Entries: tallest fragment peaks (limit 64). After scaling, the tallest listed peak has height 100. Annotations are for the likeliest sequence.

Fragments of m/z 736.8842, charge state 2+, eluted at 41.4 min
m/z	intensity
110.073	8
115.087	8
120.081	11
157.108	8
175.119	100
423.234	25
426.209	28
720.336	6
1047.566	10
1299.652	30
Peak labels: 175.119 [y1 +R]; 1047.566 [y10]; 426.209 [b4]; 157.108 [y1-H2O]; 1299.652 [y13-NH3]; 120.081 [imm F]
First choice: RPGDQAGAFAIVDR [0.60]
Observed mass: 1471.754 Da

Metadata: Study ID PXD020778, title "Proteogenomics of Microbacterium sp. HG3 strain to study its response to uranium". The sample was sourced from Microbacterium sp. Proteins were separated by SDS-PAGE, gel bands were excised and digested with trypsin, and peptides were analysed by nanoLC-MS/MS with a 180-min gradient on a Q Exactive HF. Sample conditions: strain: HG3. For digestion, trypsin was used. The instrument was Q Exactive HF.